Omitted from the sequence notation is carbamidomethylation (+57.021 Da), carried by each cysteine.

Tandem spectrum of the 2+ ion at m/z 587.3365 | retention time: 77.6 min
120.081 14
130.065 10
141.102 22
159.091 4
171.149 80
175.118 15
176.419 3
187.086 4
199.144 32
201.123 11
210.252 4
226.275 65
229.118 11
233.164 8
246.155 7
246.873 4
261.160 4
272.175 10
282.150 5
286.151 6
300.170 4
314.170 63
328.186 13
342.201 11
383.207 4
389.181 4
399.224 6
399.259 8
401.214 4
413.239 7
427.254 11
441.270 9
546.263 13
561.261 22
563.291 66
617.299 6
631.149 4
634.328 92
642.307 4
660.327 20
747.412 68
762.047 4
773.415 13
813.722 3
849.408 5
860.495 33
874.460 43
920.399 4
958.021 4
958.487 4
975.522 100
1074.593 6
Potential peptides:
#1 VVDLLAPYQR (0.99)
PTMs: none; Intensity explained: 69%; Bonds covered: 7 of 9; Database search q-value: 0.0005; Taxon: Chlamydomonas reinhardtii; Precursor neutral mass: 1172.658 Da
Annotation:
| m/z | ion |
|---|---|
| 171.149 | a_2 |
| 175.118 | y_1 |
| 199.144 | b_2 |
| 201.123 | internal DL-CO |
| 229.118 | internal DL |
| 286.151 | y_2-NH3 |
| 314.170 | b_3 |
| 328.186 | internal VDL |
| 342.201 | internal DLL |
| 389.181 | internal PYQ |
| 399.259 | a_4 |
| 413.239 | internal DLLA |
| 427.254 | b_4 |
| 441.270 | internal VDLL |
| 546.263 | y_4-NH3 |
| 563.291 | y_4 |
| 617.299 | y_5-NH3 |
| 634.328 | y_5 |
| 747.412 | y_6 |
| 860.495 | y_7 |
| 958.487 | y_8-NH3 |
| 975.522 | y_8 |
| 1074.593 | y_9 |

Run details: Organisms in this study: Synechocystis sp. PCC 6803 and Chlamydomonas reinhardtii. Experimental condition: extract: co-immunoprecipitation eluate, in-gel trypsin digest. The protein sample was treated with trypsin for digestion. Method used for fragmentation: HCD.